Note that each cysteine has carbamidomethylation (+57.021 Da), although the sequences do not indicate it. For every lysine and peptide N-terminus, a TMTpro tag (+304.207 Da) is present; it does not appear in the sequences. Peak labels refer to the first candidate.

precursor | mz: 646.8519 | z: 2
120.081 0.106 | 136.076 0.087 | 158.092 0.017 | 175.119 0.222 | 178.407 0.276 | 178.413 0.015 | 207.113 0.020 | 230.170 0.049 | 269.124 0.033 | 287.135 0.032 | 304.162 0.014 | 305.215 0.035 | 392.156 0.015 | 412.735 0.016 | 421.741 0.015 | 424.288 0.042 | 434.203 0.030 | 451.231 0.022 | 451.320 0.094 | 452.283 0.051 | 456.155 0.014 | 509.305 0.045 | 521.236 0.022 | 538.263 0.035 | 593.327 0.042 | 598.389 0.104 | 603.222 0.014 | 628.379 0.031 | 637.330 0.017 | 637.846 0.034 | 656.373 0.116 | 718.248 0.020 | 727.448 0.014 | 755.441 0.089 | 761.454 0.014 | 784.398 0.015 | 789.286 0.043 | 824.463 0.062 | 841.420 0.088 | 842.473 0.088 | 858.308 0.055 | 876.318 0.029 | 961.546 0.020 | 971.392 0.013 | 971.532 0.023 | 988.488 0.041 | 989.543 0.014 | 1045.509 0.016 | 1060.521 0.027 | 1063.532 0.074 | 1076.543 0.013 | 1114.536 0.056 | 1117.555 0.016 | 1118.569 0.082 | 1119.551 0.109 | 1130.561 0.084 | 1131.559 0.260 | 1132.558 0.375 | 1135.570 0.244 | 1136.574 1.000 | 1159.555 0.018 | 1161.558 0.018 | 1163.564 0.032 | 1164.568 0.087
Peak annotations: 175.119 y1+ +R | 304.162 y2+ +E | 451.231 y3+ +F | 538.263 y4+ +S | 637.330 y5+ +V | 784.398 y6+ +F | 841.420 y7+ +G | 452.283 b1+ +F | 509.305 b2+ +G | 656.373 b3+ +F | 755.441 b4+ +V | 842.473 b5+ +S | 989.543 b6+ +F | 158.092 y1-NH3+ | 287.135 y2-NH3+ | 434.203 y3-NH3+ | 521.236 y4-NH3+ | 824.463 b5-H2O+ | 971.532 b6-H2O+ | 424.288 a1+ | 628.379 a3+ | 727.448 a4+ | 961.546 a6+ | 637.846 precursor-H2O++ | 120.081 immonium F | 305.215 tag ion
First choice: FGFVSFER
Conf.: near certain
Modified residues: only the fixed ones | Elemental formula: C56[13C]7H90N12[15N]2O15 | Precursor mass error: +0.5 ppm | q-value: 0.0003 | Observed mass: 1291.689 Da | Termini: one end was not made by the enzyme

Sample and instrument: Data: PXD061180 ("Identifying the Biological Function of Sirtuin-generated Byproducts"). The sample was prepared from Homo sapiens. Sample details: strain: HCT116; material: cell lysate; extract: soluble fraction after 48-58 °C heat gradient; multiplexed treatments: water control, O-acetyl-ADP-ribose, ADP-ribose, nicotinamide, NAD, AMP (1 mM each). The protease used was trypsin. Which instrument and fragmentation? Orbitrap Fusion Lumos and HCD.